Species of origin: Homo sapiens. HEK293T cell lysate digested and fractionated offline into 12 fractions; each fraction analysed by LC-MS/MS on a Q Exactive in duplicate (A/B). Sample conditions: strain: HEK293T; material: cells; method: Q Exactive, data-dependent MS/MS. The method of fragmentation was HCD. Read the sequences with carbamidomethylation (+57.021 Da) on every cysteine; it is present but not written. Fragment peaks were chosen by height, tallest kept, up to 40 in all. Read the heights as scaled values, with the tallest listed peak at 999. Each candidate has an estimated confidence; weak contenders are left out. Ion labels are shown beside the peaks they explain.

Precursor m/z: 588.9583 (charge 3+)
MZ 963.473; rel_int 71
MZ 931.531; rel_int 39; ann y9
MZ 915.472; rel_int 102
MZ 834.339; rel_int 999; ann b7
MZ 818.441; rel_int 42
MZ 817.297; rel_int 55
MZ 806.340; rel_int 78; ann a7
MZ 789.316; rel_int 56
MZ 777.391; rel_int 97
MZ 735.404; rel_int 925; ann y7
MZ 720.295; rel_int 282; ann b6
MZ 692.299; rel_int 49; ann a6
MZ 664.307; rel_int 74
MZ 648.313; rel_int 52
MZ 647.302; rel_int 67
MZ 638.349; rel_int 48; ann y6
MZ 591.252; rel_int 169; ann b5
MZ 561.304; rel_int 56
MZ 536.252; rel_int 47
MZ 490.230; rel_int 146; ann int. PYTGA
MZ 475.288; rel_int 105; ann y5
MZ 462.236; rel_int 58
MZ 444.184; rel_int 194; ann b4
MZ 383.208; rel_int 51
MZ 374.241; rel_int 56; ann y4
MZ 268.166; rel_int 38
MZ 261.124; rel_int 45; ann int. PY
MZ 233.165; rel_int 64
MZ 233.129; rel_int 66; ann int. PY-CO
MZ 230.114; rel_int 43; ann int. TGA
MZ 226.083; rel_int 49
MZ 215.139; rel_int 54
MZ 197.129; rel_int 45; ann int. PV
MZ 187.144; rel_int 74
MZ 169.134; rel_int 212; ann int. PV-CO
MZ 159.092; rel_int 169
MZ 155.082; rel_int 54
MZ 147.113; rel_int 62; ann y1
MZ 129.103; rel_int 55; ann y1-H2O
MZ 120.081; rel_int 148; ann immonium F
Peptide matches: {"RDGDFENPVPYTGAVK": "confident, 99%"}
Mods: none
Molecular formula: C78H117N21O26
Share of listed intensity explained: 74%
Cleavages seen: 9 of 15
From protein: Endoplasmic reticulum resident protein 29 (ERP29, P30040)
Location: 122-137
Neutral mass: 1763.853 Da